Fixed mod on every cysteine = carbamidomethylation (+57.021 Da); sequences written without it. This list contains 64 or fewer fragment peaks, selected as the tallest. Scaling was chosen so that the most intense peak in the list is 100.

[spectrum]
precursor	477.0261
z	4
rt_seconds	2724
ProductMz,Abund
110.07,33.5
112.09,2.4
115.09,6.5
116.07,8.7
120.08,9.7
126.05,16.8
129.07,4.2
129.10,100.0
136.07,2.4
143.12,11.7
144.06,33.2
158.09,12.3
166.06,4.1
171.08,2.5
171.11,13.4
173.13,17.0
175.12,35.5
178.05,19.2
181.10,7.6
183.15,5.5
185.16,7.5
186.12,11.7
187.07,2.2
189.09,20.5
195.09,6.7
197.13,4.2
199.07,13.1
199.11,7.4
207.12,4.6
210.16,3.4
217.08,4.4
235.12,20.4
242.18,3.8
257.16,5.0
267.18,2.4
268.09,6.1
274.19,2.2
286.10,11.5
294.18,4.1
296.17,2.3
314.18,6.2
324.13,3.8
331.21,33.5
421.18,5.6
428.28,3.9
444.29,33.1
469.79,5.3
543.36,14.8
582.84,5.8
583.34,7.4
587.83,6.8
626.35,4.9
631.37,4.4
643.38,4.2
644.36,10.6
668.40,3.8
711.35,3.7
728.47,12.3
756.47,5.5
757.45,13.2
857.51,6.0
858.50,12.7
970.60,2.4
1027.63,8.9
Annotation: y_1 +R (175.12), y_2 +V (274.19), y_3 +G (331.21), y_4 +I (444.29), y_5 +V (543.36), y_7 +GK (728.47), y_9 +EI (970.60), y_10 +G (1027.63), y_11²⁺ +H (582.84), y_12²⁺ +P (631.37), b_2 +DT (217.08), b_6 (644.36), y_1-NH3 (158.09), y_2-NH3 (257.16), y_3-NH3 (314.18), b_2-H2O (199.07), b_3-H2O (286.10), b_6-H2O (626.35), a_2 (189.09), int. HGE (324.13), int. PHGE (421.18), int. SLKV (428.28), imm. H (110.07), imm. R-NH3 (112.09), y_11²⁺ 13C (583.34)
Potential peptides:
- DTSLKVPHGEIGKVIGVR (0.99)
PTMs: none
Matched intensity: 42%
Bond coverage: 11 of 17
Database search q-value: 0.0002
Protein match: DNA-directed RNA polymerase subunit beta (rpoB, Q9L0L0)
Measured neutral mass: 1904.075 Da
Residues whose order the peaks leave open: D1-T2, S3-V6, E10-I11, G12-K13

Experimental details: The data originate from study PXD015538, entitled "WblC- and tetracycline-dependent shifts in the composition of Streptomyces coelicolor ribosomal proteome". The sample originates from Streptomyces coelicolor A3(2). Peptides were generated by digestion with trypsin. The measurements used Q Exactive as the mass spectrometer and HCD for fragmentation.